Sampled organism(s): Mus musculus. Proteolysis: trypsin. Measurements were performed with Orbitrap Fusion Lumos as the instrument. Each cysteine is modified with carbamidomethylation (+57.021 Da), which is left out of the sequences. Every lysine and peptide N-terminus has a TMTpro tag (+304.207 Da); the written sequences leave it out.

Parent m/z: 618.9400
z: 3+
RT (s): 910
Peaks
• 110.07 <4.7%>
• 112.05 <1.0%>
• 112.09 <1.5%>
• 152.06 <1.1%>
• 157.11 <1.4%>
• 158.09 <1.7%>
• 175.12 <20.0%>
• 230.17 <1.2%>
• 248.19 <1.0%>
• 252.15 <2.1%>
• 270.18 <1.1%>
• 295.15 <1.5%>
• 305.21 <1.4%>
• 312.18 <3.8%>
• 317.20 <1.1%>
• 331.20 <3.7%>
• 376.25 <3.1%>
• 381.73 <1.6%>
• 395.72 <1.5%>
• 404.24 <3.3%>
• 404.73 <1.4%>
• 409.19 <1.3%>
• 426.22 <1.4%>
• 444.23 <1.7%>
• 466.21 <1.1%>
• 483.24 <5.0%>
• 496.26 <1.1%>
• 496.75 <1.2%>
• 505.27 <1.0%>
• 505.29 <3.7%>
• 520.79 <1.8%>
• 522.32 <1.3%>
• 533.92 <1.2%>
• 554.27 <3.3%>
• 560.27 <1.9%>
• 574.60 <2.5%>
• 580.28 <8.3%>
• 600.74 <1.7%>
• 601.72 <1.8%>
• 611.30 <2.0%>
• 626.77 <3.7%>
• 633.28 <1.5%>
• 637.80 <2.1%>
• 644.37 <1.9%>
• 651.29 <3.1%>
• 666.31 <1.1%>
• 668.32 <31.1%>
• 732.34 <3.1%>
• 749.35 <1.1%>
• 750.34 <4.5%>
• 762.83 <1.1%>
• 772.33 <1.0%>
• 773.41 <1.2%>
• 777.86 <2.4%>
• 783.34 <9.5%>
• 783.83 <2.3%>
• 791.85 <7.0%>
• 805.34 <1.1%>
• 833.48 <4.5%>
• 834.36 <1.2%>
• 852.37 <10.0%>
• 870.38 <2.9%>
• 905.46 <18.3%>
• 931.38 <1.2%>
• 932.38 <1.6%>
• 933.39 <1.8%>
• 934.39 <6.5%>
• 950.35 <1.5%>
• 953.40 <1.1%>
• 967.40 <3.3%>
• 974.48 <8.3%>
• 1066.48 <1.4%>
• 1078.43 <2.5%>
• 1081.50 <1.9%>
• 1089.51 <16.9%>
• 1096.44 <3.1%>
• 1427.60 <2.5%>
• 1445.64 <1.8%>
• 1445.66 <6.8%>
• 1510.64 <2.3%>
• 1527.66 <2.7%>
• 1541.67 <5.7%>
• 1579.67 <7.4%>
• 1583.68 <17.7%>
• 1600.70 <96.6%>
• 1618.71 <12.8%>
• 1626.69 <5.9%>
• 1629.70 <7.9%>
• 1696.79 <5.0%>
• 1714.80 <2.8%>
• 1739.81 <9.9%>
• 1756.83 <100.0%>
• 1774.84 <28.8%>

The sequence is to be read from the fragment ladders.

Precursor m/z = 618.9400, charge = 3+, neutral mass = 1853.798 Da.

y series (read from the C-terminus; start 19.018, water plus a proton):
y1 175.12: +156.10 = R
y2 312.18: +137.06 = H
y3 426.22: +114.04 = N
y4 483.24: +57.02 = G
y5 611.30: +128.06 = Q
y6 668.32: +57.02 = G
y7 783.34: +115.02 = D
y8 950.35: +167.01 = S(+79.97)
What is left from the last y ion to MH+: 904.46 = an unresolved gap

b series, N-terminal residue first, counted from a proton (1.007):
b1 376.25: +375.24 = A with the terminal +304.21
b2 505.29: +129.04 = E
b? 905.46: +400.17 = an unresolved gap

Combined: AE[400.17]S[Phospho]DGQGNHR. These steps give only the mass of each gap.

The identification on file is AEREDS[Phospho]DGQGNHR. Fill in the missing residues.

400.17 Da is RED, whose residues add up to 400.171.
The whole peptide comes to 1853.798 Da, against 1853.798 measured.

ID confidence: 99%
Labelled peaks:
y6: 668.32
y1: 175.12
b5: 905.46
b7-H3PO4: 1089.51
y8-H3PO4: 852.37
y7: 783.34
b6-H3PO4: 974.48
b11-H3PO4: 1445.66
y4: 483.24
imm H: 110.07
y2: 312.18
y11-H3PO4++: 626.77
b3++: 331.20
b2: 505.29
y9-H3PO4: 967.40
y6-NH3: 651.29
b1: 376.25
y10-H3PO4: 1096.44
b9-H3PO4++: 637.80
y5: 611.30
b3-NH3: 644.37
b5-H2O++: 444.23
y1-NH3: 158.09
y8: 950.35
y2-NH3: 295.15
imm R-NH3: 112.09
b4++: 395.72
y3: 426.22
tag ion: 305.21
y1-H2O: 157.11
y3-NH3: 409.19
b4-NH3: 773.41
b10-H3PO4++: 666.31
y4-NH3: 466.21